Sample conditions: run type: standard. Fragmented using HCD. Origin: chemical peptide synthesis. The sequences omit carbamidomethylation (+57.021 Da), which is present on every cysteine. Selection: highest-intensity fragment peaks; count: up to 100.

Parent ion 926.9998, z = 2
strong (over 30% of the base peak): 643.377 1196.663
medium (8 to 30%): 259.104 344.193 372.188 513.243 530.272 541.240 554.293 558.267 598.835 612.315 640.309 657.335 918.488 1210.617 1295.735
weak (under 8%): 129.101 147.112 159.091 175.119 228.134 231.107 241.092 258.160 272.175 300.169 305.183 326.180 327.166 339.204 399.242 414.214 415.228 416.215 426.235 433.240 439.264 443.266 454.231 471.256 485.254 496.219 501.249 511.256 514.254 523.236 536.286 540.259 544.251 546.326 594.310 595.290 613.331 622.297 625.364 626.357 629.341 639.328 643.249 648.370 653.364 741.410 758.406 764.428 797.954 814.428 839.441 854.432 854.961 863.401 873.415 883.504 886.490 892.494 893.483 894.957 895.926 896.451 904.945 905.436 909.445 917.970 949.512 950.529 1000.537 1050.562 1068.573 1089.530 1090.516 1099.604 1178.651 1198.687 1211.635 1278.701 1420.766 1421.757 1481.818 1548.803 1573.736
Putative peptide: GSNLWVPVNKDPIQGTK (secure)
Formula: C83H133N23O25; Calculated mass: 1851.9843 Da; Neutral mass: 1851.985 Da; Stretches of unproven order: G1-S2, G15-T16
Peak annotations: 129.10 y1-H2O+ | 147.11 y1+ | 159.09 W immonium | 228.13 int(NL) | 231.11 a3+ | 241.09 b3-H2O+ | 259.10 b3+ | 272.18 int(LW-CO) | 300.17 int(LW) | 305.18 y3+ | 339.20 int(PIQ) | 344.19 a4+ | 372.19 b4+ | 414.21 int(NLW) | 415.23 y4-H2O+ | 416.22 y4-NH3+ | 433.24 y4+ | 439.26 int(PVNK) | 454.23 int(DPIQ) | 501.25 int(SNLW) | 530.27 a5+ | 540.26 b5-H2O+ | 541.24 b5-NH3+ | 546.33 y5+ | 554.29 int(PVNKD) | 558.27 b5+ | 598.84 y11++ | 625.36 y6-H2O+ | 626.36 y6-NH3+ | 629.34 a6+ | 639.33 b6-H2O+ | 640.31 b6-NH3+ | 643.38 y6+ | 648.37 y12++ | 657.34 b6+ | 741.41 y13++ | 758.41 y7+ | 797.95 y14++ | 854.96 y15++ | 886.49 y8+ | 918.49 precursor-NH3++ | 1000.54 y9+ | 1099.60 y10+ | 1178.65 y11-H2O+ | 1196.66 y11+ | 1210.62 b11+ | 1278.70 y12-NH3+ | 1295.74 y12+ | 1420.77 b13+ | 1481.82 y13+ | 1548.80 b14+